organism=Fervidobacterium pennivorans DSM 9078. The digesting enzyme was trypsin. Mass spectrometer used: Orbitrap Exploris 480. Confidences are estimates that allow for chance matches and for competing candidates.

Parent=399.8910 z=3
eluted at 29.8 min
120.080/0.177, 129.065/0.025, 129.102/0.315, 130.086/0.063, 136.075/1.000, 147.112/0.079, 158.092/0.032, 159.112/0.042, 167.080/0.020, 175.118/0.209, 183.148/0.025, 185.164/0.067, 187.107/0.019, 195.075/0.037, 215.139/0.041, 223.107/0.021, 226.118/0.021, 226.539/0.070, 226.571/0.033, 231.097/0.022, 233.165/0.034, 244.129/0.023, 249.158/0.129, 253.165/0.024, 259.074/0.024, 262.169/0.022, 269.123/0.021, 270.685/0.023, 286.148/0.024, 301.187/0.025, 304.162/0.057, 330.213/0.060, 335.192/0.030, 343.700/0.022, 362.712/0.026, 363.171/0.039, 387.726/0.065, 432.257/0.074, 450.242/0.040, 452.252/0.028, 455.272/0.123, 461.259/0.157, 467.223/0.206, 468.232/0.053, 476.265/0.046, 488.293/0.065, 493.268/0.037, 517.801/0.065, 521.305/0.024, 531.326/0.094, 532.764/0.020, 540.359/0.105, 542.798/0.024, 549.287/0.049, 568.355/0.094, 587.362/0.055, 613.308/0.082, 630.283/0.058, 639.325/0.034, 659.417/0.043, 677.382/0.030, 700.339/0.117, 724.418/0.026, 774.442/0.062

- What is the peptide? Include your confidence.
  YLFDKVKER, probability 99%

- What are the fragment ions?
  120.080  Imm-F
136.075  Imm-Y
158.092  y1-NH3
175.118  y1
244.129  int(DK)
249.158  a2
286.148  y2-H2O
304.162  y2
330.213  y5^2
387.726  y6^2
432.257  y3
452.252  y7-H2O^2
461.259  y7^2
517.801  y8^2
531.326  y4
659.417  y5
774.442  y6

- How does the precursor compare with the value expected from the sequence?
  The expected m/z is 399.8924, making the error -3.5 ppm.

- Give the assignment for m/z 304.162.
  Peak m/z 304.162 -> y2: the last 2 residues (ER), charge 1+.

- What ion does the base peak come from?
  At m/z 136.075 the ion is Imm-Y, which denotes the immonium ion of tyrosine.